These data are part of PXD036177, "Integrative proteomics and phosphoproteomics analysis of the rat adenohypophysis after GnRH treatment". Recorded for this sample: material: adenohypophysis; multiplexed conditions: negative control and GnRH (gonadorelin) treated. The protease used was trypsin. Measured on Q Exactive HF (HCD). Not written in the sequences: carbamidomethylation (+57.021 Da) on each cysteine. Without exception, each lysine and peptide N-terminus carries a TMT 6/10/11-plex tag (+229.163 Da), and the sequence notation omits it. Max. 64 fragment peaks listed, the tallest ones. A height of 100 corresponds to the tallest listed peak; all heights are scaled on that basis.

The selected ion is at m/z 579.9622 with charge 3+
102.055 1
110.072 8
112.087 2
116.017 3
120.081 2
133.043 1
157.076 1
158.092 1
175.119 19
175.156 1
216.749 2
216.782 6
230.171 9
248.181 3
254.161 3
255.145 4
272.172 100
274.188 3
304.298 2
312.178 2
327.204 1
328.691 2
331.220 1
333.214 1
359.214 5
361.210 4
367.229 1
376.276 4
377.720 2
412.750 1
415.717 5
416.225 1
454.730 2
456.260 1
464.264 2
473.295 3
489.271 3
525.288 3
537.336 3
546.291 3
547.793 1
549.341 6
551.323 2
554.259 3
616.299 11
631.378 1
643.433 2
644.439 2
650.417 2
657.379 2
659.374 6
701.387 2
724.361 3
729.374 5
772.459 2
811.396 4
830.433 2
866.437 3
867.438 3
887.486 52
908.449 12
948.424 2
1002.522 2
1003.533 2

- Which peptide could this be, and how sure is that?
  EPCITPSGITYDR
Certainty: secure

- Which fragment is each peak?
  * 102.06 = E immonium
* 112.09 = R-NH3 immonium
* 133.04 = C(cam) immonium
* 158.09 = y1-NH3
* 175.12 = y1
* 230.17 = tag ion
* 331.22 = a1
* 359.21 = b1
* 454.73 = y8²⁺
* 456.26 = b2
* 554.26 = y4
* 616.30 = b3
* 701.39 = a4
* 724.36 = y6
* 729.37 = b4
* 811.40 = y7
* 830.43 = b5
* 908.45 = y8

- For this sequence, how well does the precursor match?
  The expected m/z is 579.9608, making the error +2.4 ppm.